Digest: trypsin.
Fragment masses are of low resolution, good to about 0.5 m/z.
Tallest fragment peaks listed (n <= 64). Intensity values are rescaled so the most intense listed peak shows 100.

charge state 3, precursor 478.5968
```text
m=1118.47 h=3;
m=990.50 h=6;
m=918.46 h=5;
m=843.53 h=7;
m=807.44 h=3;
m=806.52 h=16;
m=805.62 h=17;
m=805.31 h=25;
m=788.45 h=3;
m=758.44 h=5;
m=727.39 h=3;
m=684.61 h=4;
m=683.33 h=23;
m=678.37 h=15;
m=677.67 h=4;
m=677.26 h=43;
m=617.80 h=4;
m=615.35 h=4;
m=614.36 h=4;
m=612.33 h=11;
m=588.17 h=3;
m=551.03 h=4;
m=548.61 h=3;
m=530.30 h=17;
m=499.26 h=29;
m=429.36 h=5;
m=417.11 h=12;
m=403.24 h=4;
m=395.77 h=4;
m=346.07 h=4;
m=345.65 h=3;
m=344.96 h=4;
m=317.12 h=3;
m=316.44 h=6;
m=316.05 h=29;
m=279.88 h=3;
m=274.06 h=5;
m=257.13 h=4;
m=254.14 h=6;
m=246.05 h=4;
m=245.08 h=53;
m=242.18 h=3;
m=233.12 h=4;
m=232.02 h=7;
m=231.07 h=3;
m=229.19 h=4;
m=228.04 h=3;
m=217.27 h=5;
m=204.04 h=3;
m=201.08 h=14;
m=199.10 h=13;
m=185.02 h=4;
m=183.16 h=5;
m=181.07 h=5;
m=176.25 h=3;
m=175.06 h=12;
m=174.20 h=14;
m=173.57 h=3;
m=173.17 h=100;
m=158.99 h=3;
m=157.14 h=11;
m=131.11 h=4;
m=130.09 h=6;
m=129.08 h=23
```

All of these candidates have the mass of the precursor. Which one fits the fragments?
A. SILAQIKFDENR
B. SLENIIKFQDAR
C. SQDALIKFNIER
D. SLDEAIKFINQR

Option D.

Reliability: 0.99
Marked peaks: y3 +NQR at 417.11, y4 +I at 530.30, y5 +F at 677.26, y6 +K at 805.31, y6^2 at 403.24, y7 +I at 918.46, y9 +EA at 1118.47, b2 +SL at 201.08, b3 +D at 316.05, y1-H2O at 157.14, b2-H2O at 183.16, a2 at 173.17